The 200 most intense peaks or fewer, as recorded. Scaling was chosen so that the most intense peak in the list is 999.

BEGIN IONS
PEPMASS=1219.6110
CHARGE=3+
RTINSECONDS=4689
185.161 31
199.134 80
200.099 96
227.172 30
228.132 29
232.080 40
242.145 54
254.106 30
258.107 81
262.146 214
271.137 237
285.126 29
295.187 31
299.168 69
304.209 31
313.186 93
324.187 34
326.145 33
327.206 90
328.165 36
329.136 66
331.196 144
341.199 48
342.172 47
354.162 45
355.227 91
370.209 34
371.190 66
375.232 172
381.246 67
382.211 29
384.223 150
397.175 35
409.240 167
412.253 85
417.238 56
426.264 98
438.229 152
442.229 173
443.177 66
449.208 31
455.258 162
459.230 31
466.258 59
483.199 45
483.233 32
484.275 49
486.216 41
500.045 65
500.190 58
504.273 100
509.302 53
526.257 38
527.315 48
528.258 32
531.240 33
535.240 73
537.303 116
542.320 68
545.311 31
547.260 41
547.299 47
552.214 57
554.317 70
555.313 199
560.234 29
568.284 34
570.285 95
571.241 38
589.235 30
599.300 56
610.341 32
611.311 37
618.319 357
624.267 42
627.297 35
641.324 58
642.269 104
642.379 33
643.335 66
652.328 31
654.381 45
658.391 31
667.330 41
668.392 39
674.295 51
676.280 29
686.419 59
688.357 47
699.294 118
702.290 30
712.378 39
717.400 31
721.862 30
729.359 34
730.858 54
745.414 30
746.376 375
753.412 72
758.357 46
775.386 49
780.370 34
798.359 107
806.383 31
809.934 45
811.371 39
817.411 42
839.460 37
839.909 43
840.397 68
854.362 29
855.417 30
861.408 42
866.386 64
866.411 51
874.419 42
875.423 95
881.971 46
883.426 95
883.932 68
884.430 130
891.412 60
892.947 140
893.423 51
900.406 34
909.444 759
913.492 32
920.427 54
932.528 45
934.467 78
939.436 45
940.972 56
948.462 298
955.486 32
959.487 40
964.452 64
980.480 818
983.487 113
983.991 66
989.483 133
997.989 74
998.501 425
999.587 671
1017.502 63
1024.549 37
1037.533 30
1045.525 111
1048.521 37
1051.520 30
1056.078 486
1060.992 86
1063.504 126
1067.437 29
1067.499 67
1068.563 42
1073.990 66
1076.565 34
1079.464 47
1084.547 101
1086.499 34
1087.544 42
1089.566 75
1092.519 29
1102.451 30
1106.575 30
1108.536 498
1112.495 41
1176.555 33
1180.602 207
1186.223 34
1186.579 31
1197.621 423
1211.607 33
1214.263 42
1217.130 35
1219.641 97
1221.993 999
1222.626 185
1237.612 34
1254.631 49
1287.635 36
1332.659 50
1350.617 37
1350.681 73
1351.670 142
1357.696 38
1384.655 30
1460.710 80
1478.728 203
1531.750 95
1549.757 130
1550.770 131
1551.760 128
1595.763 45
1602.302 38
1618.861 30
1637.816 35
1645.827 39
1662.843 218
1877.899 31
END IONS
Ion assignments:
262.146: y2 +SR
375.232: y3 +L
504.273: y4 +E
618.319: y5 +N
746.376: y6 +Q
909.444: y7 +Y
980.480: y8 +A
1108.536: y9 +Q
611.311: y10(2+) +L
1350.681: y11 +E
1478.728: y12 +Q
1549.757: y13 +A
775.386: y13(2+)
1662.843: y14 +I
1351.670: y24(2+)
200.099: b2 +QA
271.137: b3 +A
384.223: b4 +L
455.258: b5 +A
717.400: b7 +VY
955.486: b9 +TH
1084.547: b10 +E
1197.621: b11 +I
1254.631: b12 +G
1595.763: b15 +PDE
884.430: b17(2+) +TA
948.462: b18(2+) +Q
997.989: b19(2+) +V
729.359: y6-NH3
891.412: y7-H2O
1332.659: y11-H2O
667.330: y11-NH3(2+)
1460.710: y12-H2O
730.858: y12-H2O(2+)
1531.750: y13-H2O
1645.827: y14-NH3
1087.544: y19-NH3(2+)
438.229: b5-NH3
537.303: b6-NH3
1067.499: b10-NH3
1180.602: b11-NH3
1237.612: b12-NH3
839.909: b16-H2O(2+)
840.397: b16-NH3(2+)
875.423: b17-H2O(2+)
1877.899: b18-H2O
939.436: b18-H2O(2+)
989.483: b19-NH3(2+)
1045.525: b20-H2O(2+)
228.132: int QV
258.107: int QE
299.168: int AQV
313.186: int IAQ
371.190: int QEL
412.253: int AQVI
442.229: int IAQE
443.177: int PDET
642.269: int PDETAQ
1550.770: y13 isotope
1551.760: y13 2nd isotope
Best hit: QAALAVYTHEIGPDETAQVIAQELQAYQNELSR (0.98)
Chemical formula: C159H250N44O55 | Matched intensity: 47% | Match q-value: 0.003 | Protein match: Tail tubular protein A (gp33, A9J7B9) | Location: 127-159 | Taxon: Pseudomonas phage | Neutral mass: 3655.811 Da

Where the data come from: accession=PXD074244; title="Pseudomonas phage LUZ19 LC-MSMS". Sample organism: Pseudomonas phage LUZ19. enzyme=trypsin. The instrument was impact II.